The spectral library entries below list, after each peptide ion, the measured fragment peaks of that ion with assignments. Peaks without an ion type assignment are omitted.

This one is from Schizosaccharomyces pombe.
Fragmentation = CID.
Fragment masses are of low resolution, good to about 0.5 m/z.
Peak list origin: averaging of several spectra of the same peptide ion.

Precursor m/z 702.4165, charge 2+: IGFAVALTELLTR
[276.2, 33](y2) [389.3, 27](y3 or b4) [488.3, 19](b5) [502.4, 33](y4)
[503.2, 7](y4 isotope) [541.4, 5](b6-H2O) [559.4, 27](b6) [617.6, 5](y11++)
[631.4, 48](y5) [632.5, 5](y5 isotope) [654.4, 7](b7-H2O) [672.3, 36](b7)
[673.3, 6](b7 isotope) [693.3, 76](prec-H2O++) [732.5, 69](y6) [733.6, 7](y6 isotope)
[755.4, 20](b8-H2O) [773.5, 11](b8) [827.6, 8](y7-H2O) [845.5, 52](y7)
[846.6, 6](y7 isotope) [884.5, 10](b9-H2O) [898.6, 12](y8-H2O) [902.6, 15](b9)
[903.5, 8](b9 isotope) [916.5, 100](y8) [917.6, 12](y8 isotope) [997.5, 11](b10-H2O)
[1015.5, 54](y9) [1016.5, 9](y9 isotope) [1086.7, 9](y10) [1110.6, 10](b11-H2O)
[1128.6, 44](b11) [1129.6, 10](b11 isotope) [1229.6, 8](b12)
Est. probability: 0.99

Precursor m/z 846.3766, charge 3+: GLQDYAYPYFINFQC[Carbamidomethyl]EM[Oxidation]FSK
[577.2, 8](b5) [630.3, 9](b6-H2O) [648.0, 11](b6) [660.2, 6](y10++)
[794.3, 11](b7-NH3) [811.4, 67](b7) [812.5, 13](b7 isotope) [815.6, 15](y12++)
[817.0, 9](y6) [818.0, 4](y6 isotope) [864.1, 100](y13++) [945.5, 81](y14++ or y7)
[981.2, 35](y15++) [1196.4, 9](b19++) [1206.4, 6](y9) [1218.5, 8](b10)
Est. probability: 0.99

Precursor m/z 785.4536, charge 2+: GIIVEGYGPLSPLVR
[383.3, 4](b4) [484.4, 66](y4) [485.4, 7](y4 isotope) [512.3, 9](b5)
[569.3, 7](b6) [571.4, 39](y5) [572.4, 6](y5 isotope) [643.9, 13](y12++)
[700.4, 8](y13++) [704.4, 7](a7) [714.4, 22](b7-H2O) [732.4, 60](b7)
[761.5, 6](a8) [763.5, 14](y7-H2O) [771.4, 17](b8-H2O) [776.6, 22](prec-H2O++)
[838.5, 100](y8) [839.6, 16](y8 isotope) [999.5, 27](b10) [1001.6, 23](y9)
[1058.6, 57](y10) [1059.6, 12](y10 isotope) [1068.5, 12](b11-H2O) [1086.5, 51](b11)
[1087.4, 13](b11 isotope) [1187.6, 24](y11) [1188.6, 6](y11 isotope) [1286.7, 6](y12)
[1296.7, 6](b13) [1395.7, 14](b14) [1396.5, 6](b14 isotope)
Est. probability: 0.99

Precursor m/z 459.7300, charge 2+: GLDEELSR
[143.0, 9](a2) [171.1, 11](b2) [175.1, 14](y1) [245.2, 5](y2-NH3)
[262.2, 22](y2) [286.2, 8](b3) [375.1, 31](y3) [397.1, 3](b4-H2O)
[415.1, 9](b4) [504.3, 23](y4) [505.3, 2](y4 isotope) [526.2, 5](b5-H2O)
[544.2, 6](b5) [633.4, 26](y5) [634.5, 3](y5 isotope) [639.2, 9](b6-H2O)
[657.4, 13](b6) [726.4, 3](b7-H2O) [730.3, 8](y6-H2O) [748.3, 100](y6)
[749.4, 5](y6 isotope)
Est. probability: 0.99

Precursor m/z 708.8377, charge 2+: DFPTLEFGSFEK
[263.2, 3](b2) [510.2, 3](y4) [556.3, 3](b5-H2O) [567.4, 7](y5)
[568.9, 15](y10-H2O++) [574.2, 4](b5) [577.8, 100](y10++) [685.4, 3](b6-H2O)
[699.8, 13](prec-H2O++) [825.3, 2](y7-H2O) [826.4, 4](y7-NH3) [843.4, 16](y7)
[850.5, 4](b7) [907.2, 3](b8) [956.6, 9](y8) [1057.5, 5](y9)
[1154.5, 13](y10) [1270.5, 3](b11)
Est. probability: 0.99